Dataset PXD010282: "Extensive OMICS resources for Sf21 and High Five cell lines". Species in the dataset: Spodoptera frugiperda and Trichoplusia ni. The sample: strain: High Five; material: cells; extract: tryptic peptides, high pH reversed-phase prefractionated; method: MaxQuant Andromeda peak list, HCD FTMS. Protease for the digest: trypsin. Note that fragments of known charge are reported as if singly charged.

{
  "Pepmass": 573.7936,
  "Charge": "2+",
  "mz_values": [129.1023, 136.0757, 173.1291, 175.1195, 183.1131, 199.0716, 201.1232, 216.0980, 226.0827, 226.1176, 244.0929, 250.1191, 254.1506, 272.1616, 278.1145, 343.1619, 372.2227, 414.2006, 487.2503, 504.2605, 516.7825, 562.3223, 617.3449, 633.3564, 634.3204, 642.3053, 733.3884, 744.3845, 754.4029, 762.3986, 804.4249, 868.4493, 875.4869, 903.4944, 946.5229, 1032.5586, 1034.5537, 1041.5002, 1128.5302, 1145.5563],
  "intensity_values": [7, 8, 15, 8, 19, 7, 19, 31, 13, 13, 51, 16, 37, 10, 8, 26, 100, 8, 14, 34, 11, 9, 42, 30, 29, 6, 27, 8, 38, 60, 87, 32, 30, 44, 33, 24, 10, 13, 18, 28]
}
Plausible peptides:
1. NEVAVFDPQK - 0.99
PTMs: none
Molecular formula: C51H79N13O17
Calculated mass: 1145.5717 Da
Backbone bonds with an ion: 6 of 9
Protein: ribonucleoside-diphosphate reductase (LOC113496347, A0A7E5VSQ2)
Protein positions: 51-60
Protein's organism: Trichoplusia ni
Order not shown by the fragments: N1-E2, P8-K10
Peaks accounted for: 372.22 y3; 804.42 y7; 244.09 b2; 903.49 y8; 216.10 a2; 634.32 y5; 733.39 y6; 343.16 b3; 487.25 y4; 226.12 internal PQ; 226.08 b2-H2O; 414.20 b4; 129.10 y1-H2O